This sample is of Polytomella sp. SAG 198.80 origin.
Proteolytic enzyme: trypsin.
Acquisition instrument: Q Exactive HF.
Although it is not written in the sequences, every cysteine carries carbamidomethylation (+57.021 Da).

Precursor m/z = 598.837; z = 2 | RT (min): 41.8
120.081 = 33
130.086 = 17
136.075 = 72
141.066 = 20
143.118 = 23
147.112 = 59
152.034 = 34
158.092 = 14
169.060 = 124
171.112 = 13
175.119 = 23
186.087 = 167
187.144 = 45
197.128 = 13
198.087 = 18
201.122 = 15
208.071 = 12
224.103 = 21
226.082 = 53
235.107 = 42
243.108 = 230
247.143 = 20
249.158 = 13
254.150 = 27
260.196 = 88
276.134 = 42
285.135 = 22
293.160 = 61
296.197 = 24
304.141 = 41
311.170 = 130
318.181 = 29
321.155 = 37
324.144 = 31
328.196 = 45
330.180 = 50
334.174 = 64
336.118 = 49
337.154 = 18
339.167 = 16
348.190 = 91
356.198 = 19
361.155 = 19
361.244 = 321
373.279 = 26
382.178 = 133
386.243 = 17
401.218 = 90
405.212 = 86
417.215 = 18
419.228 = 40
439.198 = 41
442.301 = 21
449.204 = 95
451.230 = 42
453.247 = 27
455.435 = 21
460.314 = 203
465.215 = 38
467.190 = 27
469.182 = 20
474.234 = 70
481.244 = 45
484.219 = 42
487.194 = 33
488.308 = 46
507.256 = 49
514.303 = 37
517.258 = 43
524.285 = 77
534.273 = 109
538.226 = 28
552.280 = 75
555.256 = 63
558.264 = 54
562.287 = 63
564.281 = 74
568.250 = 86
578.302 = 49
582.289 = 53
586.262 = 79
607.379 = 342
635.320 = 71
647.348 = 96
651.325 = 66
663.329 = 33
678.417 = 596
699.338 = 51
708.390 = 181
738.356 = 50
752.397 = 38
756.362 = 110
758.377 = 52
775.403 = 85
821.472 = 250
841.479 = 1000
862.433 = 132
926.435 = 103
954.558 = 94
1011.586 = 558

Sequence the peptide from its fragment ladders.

In neutral form, the 2+ precursor at m/z 598.837 has a mass of 1195.659 Da.

y ions in order from the C-terminus, measured from water plus a proton (19.018):
y1 147.112: +128.094 = K
y2 260.196: +113.084 = L/I
y3 361.244: +101.048 = T
y4 460.314: +99.070 = V
y5 607.379: +147.065 = F
y6 678.417: +71.038 = A
y7 841.479: +163.062 = Y
y8 954.558: +113.079 = L/I
y9 1011.586: +57.028 = G
MH+ exceeds the last y ion by 185.08, corresponding to a gap, perhaps A + N, or G + Q

From the N-terminus, the b series, with one proton (1.007) as its origin:
b2 186.087: +185.080 = a gap, perhaps A + N, or G + Q
b3 243.108: +57.021 = G

So far the sequence reads <gap 185.080>GLYAFVTLK, with masses in place of the unread parts. L is written for L/I.

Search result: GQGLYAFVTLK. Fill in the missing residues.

- GQ: calculated 185.080, observed 185.080
Peptide mass: 1195.660 Da (calculated).

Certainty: 0.99
Interpreted peaks: 841.479 y7, 678.417 y6, 1011.586 y9, 607.379 y5, 361.244 y3, 243.108 b3, 460.314 y4, 186.087 b2, 382.178 int(YAF), 169.060 b2-17, 954.558 y8, 348.190 int(LYA), 260.196 y2, 405.212 int(GLYA), 136.075 Y immonium, 334.174 int(GLY), 147.112 y1, 226.082 b3-17, 481.244 int(YAFV), 235.107 int(YA), 419.228 int(AFVT), 120.081 F immonium, 318.181 int(AFV), 143.118 int(GL-28), 442.301 y4-18, 247.143 int(FV), 130.086 y1-17, 339.167 b4-17, 201.122 int(VT), 158.092 a2, 171.112 int(GL)